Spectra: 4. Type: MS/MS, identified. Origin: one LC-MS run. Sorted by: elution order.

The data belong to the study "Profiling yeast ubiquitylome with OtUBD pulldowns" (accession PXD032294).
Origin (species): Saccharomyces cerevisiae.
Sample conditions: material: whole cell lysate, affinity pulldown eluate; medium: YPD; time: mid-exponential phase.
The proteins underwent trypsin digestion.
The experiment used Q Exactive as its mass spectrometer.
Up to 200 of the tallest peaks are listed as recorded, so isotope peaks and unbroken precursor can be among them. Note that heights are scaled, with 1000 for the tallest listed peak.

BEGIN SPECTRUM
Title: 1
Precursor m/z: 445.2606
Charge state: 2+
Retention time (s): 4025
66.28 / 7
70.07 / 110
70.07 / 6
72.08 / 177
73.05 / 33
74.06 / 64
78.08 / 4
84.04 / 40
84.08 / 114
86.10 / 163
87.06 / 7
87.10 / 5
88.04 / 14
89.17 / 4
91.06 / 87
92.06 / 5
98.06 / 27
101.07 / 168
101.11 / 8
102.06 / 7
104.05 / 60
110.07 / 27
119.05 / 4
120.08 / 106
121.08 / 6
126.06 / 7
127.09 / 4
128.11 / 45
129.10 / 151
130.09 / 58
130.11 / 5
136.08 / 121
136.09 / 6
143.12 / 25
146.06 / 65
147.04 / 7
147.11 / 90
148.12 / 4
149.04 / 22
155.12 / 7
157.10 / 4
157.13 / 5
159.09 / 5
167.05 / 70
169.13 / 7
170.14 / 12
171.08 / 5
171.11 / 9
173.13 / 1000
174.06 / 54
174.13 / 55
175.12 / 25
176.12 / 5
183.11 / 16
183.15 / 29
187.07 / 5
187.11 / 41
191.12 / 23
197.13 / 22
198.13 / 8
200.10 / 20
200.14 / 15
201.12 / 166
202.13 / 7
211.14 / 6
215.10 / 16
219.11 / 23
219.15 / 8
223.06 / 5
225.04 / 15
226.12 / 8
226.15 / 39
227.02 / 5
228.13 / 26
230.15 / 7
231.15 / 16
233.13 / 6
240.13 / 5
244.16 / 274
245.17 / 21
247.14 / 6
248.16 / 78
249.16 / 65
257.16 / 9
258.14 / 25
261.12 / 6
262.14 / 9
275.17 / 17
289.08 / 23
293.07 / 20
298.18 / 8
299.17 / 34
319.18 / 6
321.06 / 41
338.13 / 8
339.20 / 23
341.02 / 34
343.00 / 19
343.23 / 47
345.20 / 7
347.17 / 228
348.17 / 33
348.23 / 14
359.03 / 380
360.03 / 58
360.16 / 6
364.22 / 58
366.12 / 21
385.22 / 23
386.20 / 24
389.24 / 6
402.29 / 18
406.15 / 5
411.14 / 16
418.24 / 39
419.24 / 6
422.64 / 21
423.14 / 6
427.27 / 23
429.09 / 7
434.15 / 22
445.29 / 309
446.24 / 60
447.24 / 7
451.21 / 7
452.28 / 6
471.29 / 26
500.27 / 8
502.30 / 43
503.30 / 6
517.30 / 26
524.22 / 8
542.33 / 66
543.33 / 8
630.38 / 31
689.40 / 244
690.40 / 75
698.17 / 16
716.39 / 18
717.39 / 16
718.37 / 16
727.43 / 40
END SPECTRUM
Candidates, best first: {"TVFAQVPK": 0.99}
Labelled peaks: y1 at 147.11, y2 at 244.16, y3 at 343.23, y4 at 471.29, y5 at 542.33, y6 at 689.40, y6²⁺ at 345.20, b2 at 201.12, y1-H2O at 129.10, y1-NH3 at 130.09, y2-H2O at 226.15, b2-H2O at 183.11, a1 at 74.06, a2 at 173.13, internal VP-CO at 169.13, internal FA-CO at 191.12, internal VP at 197.13, internal AQ at 200.10, internal QV-CO at 200.14, internal FA at 219.11, internal VF-CO at 219.15, internal QV at 228.13, internal VF at 247.14, internal FAQ at 347.17, internal VFAQ at 446.24, imm P at 70.07, imm V at 72.08, imm Q-NH3 at 84.04, imm K-NH3 at 84.08, imm Q at 101.07, imm K at 101.11, imm F at 120.08, imm F iso1 at 121.08, y1-H2O iso1 at 130.11, y1 iso1 at 148.12, a2 iso1 at 174.13, b2 iso1 at 202.13, y2 iso1 at 245.17, internal FAQ iso1 at 348.17, internal VFAQ iso1 at 447.24, y5 iso1 at 543.33, y6 iso1 at 690.40

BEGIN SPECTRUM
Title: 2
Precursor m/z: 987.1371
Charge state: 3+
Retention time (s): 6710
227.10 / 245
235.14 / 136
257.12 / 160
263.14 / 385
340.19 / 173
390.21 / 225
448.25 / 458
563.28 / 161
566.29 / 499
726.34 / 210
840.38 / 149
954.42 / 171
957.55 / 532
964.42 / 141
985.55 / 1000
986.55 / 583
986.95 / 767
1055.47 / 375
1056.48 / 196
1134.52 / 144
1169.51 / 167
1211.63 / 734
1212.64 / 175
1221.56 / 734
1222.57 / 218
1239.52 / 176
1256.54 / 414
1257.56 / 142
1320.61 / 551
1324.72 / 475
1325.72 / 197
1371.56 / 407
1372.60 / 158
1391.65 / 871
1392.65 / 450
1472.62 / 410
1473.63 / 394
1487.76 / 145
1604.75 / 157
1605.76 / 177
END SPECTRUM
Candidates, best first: {"YVLERPQVPELYTDSNTNNYDATTR": 0.99}
Labelled peaks: y4 at 448.25, y5 at 563.28, y6 at 726.34, y7 at 840.38, y8 at 954.42, y9 at 1055.47, y10 at 1169.51, y11 at 1256.54, y12 at 1371.56, y13 at 1472.62, b2 at 263.14, b10 at 1211.63, b11 at 1324.72, b12 at 1487.76, y11-NH3 at 1239.52, a2 at 235.14, internal PE at 227.10, y9 iso1 at 1056.48, b10 iso1 at 1212.64, b11 iso1 at 1325.72, y13 iso1 at 1473.63

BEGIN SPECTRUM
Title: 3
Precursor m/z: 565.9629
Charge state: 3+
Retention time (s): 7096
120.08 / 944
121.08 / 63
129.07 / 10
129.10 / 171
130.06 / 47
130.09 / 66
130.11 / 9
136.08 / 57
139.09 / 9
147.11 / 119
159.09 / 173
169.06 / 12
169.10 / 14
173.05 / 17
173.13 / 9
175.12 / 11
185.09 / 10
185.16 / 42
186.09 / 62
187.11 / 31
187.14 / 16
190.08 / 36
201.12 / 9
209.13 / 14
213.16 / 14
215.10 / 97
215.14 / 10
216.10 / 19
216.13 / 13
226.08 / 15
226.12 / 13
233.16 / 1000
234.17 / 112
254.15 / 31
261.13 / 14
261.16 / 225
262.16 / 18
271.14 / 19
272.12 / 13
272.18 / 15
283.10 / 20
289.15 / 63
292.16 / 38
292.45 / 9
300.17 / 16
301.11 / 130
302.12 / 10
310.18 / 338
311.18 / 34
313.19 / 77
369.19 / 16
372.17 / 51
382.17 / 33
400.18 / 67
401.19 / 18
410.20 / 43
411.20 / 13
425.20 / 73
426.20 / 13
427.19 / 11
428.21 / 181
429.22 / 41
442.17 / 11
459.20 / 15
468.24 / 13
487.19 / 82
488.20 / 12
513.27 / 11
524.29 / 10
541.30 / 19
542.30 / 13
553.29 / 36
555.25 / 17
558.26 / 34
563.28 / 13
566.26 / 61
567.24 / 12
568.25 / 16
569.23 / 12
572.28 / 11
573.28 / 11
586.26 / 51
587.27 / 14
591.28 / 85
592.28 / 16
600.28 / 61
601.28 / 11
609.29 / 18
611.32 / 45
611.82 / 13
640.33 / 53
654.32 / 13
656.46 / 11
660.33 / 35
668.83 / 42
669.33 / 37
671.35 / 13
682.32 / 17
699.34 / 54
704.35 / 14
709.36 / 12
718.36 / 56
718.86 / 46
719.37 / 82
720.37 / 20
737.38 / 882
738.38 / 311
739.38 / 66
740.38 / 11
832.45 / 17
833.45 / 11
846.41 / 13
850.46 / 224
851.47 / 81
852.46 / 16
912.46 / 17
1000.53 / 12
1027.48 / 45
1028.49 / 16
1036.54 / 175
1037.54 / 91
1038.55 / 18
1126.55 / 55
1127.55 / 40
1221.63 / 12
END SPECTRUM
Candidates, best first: {"FIVDGQWLPSKDYK": 0.99}
Labelled peaks: y1 at 147.11, y2 at 310.18, y3 at 425.20, y4 at 553.29, y5 at 640.33, y6 at 737.38, y6²⁺ at 369.19, y7 at 850.46, y8 at 1036.54, y10 at 1221.63, y10²⁺ at 611.32, y11²⁺ at 668.83, y12²⁺ at 718.36, b2 at 261.16, b6 at 660.33, b7 at 846.41, y1-H2O at 129.10, y1-NH3 at 130.09, y2-H2O at 292.16, y6-H2O at 719.37, y7-H2O at 832.45, y12-H2O²⁺ at 709.36, b10-NH3 at 1126.55, a2 at 233.16, internal DG at 173.05, internal PS at 185.09, internal IV-CO at 185.16, internal GQ at 186.09, internal VD-CO at 187.11, internal IV at 213.16, internal VD at 215.10, internal SK at 216.13, internal VDG at 272.12, internal WL-CO at 272.18, internal WL at 300.17, internal DGQ at 301.11, internal PSK at 313.19, internal GQW at 372.17, internal VDGQ at 400.18, internal PSKD at 428.21, internal DGQW at 487.19, internal PSKDY at 591.28, imm F at 120.08, imm Y at 136.08, imm W at 159.09, imm F iso1 at 121.08, y1-H2O iso1 at 130.11, a2 iso1 at 234.17, b2 iso1 at 262.16, internal DGQ iso1 at 302.12, y2 iso1 at 311.18, internal VDGQ iso1 at 401.19, y3 iso1 at 426.20, internal PSKD iso1 at 429.22, internal DGQW iso1 at 488.20, internal PSKDY iso1 at 592.28, y10²⁺ iso1 at 611.82, y11²⁺ iso1 at 669.33, y12²⁺ iso1 at 718.86, y6-H2O iso1 at 720.37, y6 iso1 at 738.38, y6 iso2 at 739.38, y6 iso3 at 740.38, y7-H2O iso1 at 833.45, y7 iso1 at 851.47, y7 iso2 at 852.46, y8 iso1 at 1037.54, y8 iso2 at 1038.55, b10-NH3 iso1 at 1127.55

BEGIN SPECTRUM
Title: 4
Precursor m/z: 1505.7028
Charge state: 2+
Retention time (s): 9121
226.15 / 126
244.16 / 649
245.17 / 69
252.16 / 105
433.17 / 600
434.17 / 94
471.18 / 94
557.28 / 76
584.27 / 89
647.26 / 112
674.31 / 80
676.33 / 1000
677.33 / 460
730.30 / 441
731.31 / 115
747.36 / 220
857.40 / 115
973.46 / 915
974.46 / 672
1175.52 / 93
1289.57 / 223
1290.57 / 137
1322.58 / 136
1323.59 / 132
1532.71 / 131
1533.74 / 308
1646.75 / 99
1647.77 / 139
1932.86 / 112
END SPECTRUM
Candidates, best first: {"SDAQSIFSSGVEGVNPIFSDPEAPGYDPK": 0.90}
Labelled peaks: y2 at 244.16, y6 at 676.33, y7 at 747.36, y9 at 973.46, y11 at 1175.52, y12 at 1322.58, y14 at 1532.71, y15 at 1646.75, y2-H2O at 226.15, b5-H2O at 471.18, b6-H2O at 584.27, internal PGYD at 433.17, y2 iso1 at 245.17, y6 iso1 at 677.33, y9 iso1 at 974.46, y12 iso1 at 1323.59